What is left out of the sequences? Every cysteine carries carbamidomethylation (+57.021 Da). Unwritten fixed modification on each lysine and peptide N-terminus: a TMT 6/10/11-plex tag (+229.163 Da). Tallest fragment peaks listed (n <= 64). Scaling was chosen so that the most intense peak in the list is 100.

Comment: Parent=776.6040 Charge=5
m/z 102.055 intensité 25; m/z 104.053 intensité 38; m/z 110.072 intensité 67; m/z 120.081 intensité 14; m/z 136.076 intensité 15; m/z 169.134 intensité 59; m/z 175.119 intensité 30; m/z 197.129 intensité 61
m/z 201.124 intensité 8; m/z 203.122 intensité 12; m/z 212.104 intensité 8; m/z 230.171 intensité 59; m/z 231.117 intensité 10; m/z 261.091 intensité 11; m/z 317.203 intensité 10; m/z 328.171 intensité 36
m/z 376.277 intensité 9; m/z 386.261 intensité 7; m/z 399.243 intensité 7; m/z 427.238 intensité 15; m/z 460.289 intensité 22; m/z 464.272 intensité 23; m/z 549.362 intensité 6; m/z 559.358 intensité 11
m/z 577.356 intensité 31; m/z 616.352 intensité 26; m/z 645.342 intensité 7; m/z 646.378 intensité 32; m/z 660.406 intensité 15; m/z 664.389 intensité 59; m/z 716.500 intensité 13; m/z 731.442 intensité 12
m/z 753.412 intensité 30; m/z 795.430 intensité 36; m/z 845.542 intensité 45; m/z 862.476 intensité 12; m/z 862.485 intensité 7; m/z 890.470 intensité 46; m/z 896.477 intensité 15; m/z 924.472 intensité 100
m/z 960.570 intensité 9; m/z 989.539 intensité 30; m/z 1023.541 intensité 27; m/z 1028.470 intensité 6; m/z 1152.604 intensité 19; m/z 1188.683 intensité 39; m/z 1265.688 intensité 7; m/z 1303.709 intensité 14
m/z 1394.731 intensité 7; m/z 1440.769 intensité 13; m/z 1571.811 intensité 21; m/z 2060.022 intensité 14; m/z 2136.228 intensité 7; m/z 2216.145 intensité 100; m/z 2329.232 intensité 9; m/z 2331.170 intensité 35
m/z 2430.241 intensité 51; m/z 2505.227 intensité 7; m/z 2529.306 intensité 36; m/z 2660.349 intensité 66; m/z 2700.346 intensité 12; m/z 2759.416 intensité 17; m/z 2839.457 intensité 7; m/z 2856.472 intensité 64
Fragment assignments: 175.119 (y1 +R), 716.500 (y4 +LAK), 845.542 (y5 +E), 960.570 (y6 +D), 1188.683 (y8 +VE), 1303.709 (y9 +D), 1440.769 (y10 +H), 1571.811 (y11 +M), 2216.145 (y15), 2331.170 (y16 +N(+0.98)), 2430.241 (y17 +V), 2529.306 (y18 +V), 2660.349 (y19 +M), 2759.416 (y20 +V), 2856.472 (y21 +P), 317.203 (b1 +S), 464.272 (b2 +F), 577.356 (b3 +I), 664.389 (b4 +S), 795.430 (b5 +M), 924.472 (b6 +E), 1023.541 (b7 +V), 2839.457 (y21-NH3), 646.378 (b4-H2O), 549.362 (a3), 896.477 (a6), 169.134 (int. VP-CO), 197.129 (int. VP), 201.124 (int. IS), 203.122 (int. VM-CO), 231.117 (int. VM), 261.091 (int. ME), 328.171 (int. PVM), 427.238 (int. VPVM), 645.342 (int. N(+0.98)GKD), 102.055 (imm E), 104.053 (imm M), 110.072 (imm H), 120.081 (imm F), 230.171 (cleaved tag)
Proposed peptide: SFISMEVPVMVVN(+0.98)GKDDMHDVEDELAKR - 98%
PTMs: deamidation on N13
Error: -0.9 ppm
Bonds covered: 21 of 27
Species: Homo sapiens
Observed mass: 3877.984 Da

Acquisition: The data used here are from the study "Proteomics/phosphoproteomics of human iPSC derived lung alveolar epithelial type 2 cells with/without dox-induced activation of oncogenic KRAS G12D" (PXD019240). Derived from Homo sapiens. Sample details: strain: iPSC line with NKX2-1 GFP and SFTPC tdTomato reporters; material: iPSC-derived alveolar epithelial type 2 cells; genotype: doxycycline-inducible KRAS G12D in AAVS1; extract: whole proteome; tmt mix: doxycycline vs vehicle. Digestion protease: trypsin. Source instrument: Q Exactive HF-X. The peak lists were processed by MaxQuant, which moves fragments of known charge to their 1+ m/z.